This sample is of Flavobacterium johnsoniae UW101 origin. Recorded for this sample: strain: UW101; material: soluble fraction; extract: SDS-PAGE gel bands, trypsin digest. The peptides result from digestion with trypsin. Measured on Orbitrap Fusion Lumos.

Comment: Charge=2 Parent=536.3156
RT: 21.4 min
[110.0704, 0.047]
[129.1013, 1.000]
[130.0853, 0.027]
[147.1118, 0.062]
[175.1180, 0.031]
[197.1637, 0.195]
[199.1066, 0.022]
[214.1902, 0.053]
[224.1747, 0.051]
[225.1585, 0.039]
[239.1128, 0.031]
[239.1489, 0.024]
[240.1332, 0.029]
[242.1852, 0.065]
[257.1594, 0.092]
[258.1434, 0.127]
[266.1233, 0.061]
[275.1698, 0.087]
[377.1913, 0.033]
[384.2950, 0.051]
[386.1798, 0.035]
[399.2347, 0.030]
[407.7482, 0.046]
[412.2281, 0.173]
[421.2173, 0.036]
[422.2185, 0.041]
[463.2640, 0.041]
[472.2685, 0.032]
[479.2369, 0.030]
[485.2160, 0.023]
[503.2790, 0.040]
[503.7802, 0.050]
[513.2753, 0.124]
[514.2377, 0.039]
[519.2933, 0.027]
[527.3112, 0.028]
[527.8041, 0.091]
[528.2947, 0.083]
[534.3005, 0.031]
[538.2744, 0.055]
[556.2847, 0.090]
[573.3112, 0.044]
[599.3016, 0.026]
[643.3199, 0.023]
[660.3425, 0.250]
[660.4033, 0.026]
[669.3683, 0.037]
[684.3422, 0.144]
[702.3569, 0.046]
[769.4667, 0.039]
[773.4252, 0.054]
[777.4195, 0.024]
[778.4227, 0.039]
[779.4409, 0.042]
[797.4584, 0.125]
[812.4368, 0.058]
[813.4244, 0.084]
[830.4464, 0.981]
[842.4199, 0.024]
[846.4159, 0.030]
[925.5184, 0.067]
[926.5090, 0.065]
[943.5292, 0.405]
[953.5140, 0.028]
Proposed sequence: KIGIFTHQK (very high)
Chemical formula: C50H82N14O12; Calculated monoisotopic mass: 1070.6237 Da; Precursor mass error: -6.5 ppm; Intensity explained: 76%; Bond coverage: 8 of 8; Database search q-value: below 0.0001; Source protein: FAD-dependent pyridine nucleotide-disulphide oxidoreductase (Fjoh_0526, A5FMK6); Residues: 33-41; Organism: Flavobacterium johnsoniae
Interpreted peaks: imm(H) (110.0704), y1-H2O (129.1013), y1-NH3 (130.0853), y1 (147.1118), a2 (214.1902), b2-H2O (224.1747), b2-NH3 (225.1585), TH internal (239.1128), b2 (242.1852), y2-H2O (257.1594), y2-NH3 (258.1434), HQ internal (266.1233), y2 (275.1698), FTH internal (386.1798), b7++ (399.2347), y3 (412.2281), b8++ (463.2640), y8++ (472.2685), y4 (513.2753), FTHQ internal (514.2377), p-H2O++ (527.3112), p-NH3++ (527.8041), y5-NH3 (643.3199), y5 (660.3425), b6 (660.4033), a7 (769.4667), y6 (773.4252), b7 (797.4584), y7-H2O (812.4368), y7-NH3 (813.4244), y7 (830.4464), b8 (925.5184), y8-NH3 (926.5090), y8 (943.5292)